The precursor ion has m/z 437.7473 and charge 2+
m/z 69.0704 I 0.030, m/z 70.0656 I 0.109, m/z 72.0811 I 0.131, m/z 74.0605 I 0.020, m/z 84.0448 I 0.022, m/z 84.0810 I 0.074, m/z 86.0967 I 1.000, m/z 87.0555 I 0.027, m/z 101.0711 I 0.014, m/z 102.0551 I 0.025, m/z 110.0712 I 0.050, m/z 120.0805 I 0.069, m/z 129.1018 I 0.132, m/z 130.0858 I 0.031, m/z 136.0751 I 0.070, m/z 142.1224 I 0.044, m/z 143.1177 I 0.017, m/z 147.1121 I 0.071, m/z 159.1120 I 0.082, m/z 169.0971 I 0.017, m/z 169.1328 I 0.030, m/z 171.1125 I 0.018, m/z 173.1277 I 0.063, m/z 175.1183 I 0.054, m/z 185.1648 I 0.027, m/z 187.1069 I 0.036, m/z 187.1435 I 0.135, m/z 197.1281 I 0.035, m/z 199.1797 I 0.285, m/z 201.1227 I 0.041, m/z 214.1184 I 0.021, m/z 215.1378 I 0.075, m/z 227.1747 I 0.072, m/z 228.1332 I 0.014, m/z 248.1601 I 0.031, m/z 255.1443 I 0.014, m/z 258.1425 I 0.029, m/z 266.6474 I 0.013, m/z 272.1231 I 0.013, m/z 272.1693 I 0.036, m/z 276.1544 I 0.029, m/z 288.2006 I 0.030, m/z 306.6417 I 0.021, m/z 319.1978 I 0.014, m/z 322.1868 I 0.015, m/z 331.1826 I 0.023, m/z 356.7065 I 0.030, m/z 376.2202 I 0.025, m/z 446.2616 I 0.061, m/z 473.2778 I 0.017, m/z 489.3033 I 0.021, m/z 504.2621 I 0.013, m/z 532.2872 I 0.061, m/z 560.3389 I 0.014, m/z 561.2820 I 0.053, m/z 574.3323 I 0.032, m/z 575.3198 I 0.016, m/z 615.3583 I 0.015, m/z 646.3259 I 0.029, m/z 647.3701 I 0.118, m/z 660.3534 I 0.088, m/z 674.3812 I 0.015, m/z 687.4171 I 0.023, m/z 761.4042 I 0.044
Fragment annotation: [(147.11, "y1 +K"), (276.15, "y2 +E"), (446.26, "y4 +GL"), (561.28, "y5 +D"), (660.35, "y6 +V"), (761.40, "y7 +T"), (215.14, "b2 +IT"), (129.10, "y1-H2O"), (130.09, "y1-NH3"), (258.14, "y2-H2O"), (197.13, "b2-H2O"), (187.14, "a2"), (143.12, "int GL-CO"), (171.11, "int GL"), (173.13, "int TV-CO"), (201.12, "int TV"), (272.12, "int VDG"), (72.08, "immonium V"), (74.06, "immonium T"), (84.04, "immonium E-H2O"), (84.08, "immonium K-NH3"), (86.10, "immonium L/I"), (102.06, "immonium E")]
Interpretation: ITVDGLEK [99%]
Chemical formula: C38H67N9O14
Mass error: -0.8 ppm
Backbone bonds with an ion: 6 of 7
From protein: Microtubule-associated protein RP/EB family member 1 (100116194, A0A7M7HB47)
Taxon: Nasonia vitripennis
Measured neutral mass: 873.480 Da
Order not shown by the fragments: G5-L6
Likely interfering peptide: ILSALGATK (2+, m/z 437.27): b2 227.17, y2 248.16, y3 319.20, y4 376.22, y5 489.30, y6 560.34, y7 647.37

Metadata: The material is from Nasonia vitripennis. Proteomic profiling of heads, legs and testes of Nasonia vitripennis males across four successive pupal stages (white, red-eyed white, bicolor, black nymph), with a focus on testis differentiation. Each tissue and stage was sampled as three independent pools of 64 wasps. Enzymatic digestion was performed using trypsin. The experiment used Q Exactive HF as its mass spectrometer.